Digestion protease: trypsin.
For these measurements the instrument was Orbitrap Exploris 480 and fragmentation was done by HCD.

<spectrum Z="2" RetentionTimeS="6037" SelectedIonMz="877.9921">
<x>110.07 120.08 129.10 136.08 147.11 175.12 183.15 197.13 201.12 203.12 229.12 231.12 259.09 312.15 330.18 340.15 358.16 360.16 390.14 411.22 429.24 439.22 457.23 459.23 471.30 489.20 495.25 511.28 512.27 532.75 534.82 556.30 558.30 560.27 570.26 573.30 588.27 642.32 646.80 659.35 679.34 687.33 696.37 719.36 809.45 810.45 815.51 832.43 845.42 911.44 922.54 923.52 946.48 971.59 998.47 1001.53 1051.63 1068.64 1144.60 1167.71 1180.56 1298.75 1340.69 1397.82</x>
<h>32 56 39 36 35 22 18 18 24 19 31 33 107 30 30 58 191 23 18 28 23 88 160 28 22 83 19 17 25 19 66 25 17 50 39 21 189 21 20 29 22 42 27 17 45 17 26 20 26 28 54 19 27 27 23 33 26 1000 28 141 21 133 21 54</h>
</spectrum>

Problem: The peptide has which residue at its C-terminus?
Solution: Lysine, K.

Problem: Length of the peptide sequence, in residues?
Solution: 16 residues.

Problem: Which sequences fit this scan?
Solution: EEVVMVPGVQNSLLLK
Conf.: near certain

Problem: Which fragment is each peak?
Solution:
y1-H2O 129.10
y1 147.11
int. VP 197.13
int. SL 201.12
int. EV 229.12
b2 259.09
int. VVM 330.18
b3-H2O 340.15
b3 358.16
b4-H2O 439.22
b4 457.23
int. EVVM 459.23
y10++ 534.82
a5 560.27
b5-H2O 570.26
b5 588.27
y9 971.59
y10 1068.64
y11 1167.71
y12 1298.75
y13 1397.82

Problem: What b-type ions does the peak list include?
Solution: b2, b3, b4 and b5.

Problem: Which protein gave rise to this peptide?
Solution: Collagen alpha-1(XIV) chain (Col14a1, A6HRH1), residues 779 to 794.

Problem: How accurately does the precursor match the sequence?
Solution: The expected m/z is 877.9897, making the error +2.8 ppm.